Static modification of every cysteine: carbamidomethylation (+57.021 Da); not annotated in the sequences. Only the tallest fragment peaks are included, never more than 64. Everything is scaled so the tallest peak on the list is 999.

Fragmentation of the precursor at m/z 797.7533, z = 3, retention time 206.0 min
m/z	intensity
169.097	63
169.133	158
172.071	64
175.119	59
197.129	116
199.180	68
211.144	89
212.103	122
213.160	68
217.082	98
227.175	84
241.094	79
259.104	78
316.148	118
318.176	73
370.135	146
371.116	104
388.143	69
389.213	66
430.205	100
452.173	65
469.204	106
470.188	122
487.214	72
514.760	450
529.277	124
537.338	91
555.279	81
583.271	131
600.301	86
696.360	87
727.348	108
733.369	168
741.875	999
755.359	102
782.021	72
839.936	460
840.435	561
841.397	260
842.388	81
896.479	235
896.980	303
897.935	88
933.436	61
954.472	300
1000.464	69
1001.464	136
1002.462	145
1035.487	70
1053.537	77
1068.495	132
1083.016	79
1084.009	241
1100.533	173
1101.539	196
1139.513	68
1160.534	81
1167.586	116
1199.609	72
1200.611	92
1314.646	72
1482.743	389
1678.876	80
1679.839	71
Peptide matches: {"GNSEVILPVPAFNVINGGSHAGNK": 0.98}
PTMs: none
Formula: C105H167N31O33
Matched intensity: 69%
Species: Homo sapiens
Assignments: 169.097 (internal-PA), 169.133 (internal-PV-CO), 172.071 (b2), 197.129 (internal-PV), 199.180 (internal-IL-CO), 211.144 (internal-LP), 213.160 (internal-VI), 217.082 (internal-SE), 227.175 (internal-IL), 241.094 (b3-H2O), 259.104 (b3), 316.148 (internal-SEV), 318.176 (y3), 370.135 (b4-H2O), 371.116 (b4-NH3), 388.143 (b4), 389.213 (y4), 430.205 (internal-PAFN), 469.204 (b5-H2O), 470.188 (b5-NH3), 487.214 (b5), 529.277 (internal-PAFNV), 583.271 (b6-NH3), 600.301 (b6), 696.360 (b7-NH3), 727.348 (y8), 733.369 (y15-NH3^2), 741.875 (y15^2), 839.936 (y17^2), 840.435 (y17^2 13C), 841.397 (y9), 896.479 (y18^2), 896.980 (y18^2 13C), 954.472 (y10), 1053.537 (y11), 1167.586 (y12), 1314.646 (y13), 1482.743 (y15), 1678.876 (y17)

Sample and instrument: Sample species: Homo sapiens. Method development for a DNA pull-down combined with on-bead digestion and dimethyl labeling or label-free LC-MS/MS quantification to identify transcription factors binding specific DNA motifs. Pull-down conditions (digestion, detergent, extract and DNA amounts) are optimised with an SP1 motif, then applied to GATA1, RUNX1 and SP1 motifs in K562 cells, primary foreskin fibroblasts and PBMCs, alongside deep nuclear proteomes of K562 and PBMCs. Recorded for this sample: material: peripheral blood mononuclear cell nuclear extract; treatment: none (nuclear proteome); extract: nuclear extract, FASP digest; method: label-free, UPS2 spike-in. Peptide fragmentation: HCD.